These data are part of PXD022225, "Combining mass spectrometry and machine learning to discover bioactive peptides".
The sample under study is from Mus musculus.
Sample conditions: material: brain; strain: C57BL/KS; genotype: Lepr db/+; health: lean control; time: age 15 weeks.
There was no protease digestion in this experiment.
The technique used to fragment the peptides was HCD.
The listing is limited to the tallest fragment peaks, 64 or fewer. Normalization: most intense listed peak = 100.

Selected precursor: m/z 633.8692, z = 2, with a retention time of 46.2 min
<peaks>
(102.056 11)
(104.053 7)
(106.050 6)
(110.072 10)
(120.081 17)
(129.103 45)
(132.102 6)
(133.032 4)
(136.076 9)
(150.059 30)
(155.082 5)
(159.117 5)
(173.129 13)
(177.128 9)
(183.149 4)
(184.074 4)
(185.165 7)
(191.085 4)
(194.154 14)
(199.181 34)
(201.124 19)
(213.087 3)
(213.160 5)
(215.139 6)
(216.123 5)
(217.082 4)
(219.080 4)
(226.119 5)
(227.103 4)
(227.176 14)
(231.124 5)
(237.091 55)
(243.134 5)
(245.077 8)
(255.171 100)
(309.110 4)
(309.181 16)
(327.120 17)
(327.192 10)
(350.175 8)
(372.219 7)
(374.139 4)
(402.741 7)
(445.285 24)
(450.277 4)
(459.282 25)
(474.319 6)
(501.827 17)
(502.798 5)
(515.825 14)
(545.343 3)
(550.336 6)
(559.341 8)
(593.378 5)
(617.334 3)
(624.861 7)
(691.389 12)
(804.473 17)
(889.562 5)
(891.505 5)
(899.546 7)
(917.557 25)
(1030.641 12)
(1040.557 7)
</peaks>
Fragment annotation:
y2+	237.091
a2+	199.181
y1+	150.059
b9++	459.282
b9+	917.557
LS internal	201.124
b8+	804.473
b2+	227.176
b10++	515.825
LS-CO internal	173.129
b10+	1030.641
immonium H	110.072
y3+	350.175
b11++	559.341
precursor-H2O++	624.861
y10+	1040.557
b8++	402.741
b9-H2O+	899.546
immonium M	104.053
b11-H2O++	550.336
b4-H2O+	474.319
b5+	593.378
GP internal	155.082
a9+	889.562
b9-H2O++	450.277
y2-H2O+	219.080
y6+	617.334
Best candidate: ILKHTGPGLLSM - 50%; ILKHTGPGILSM - 50%
Neutral mass: 1265.724 Da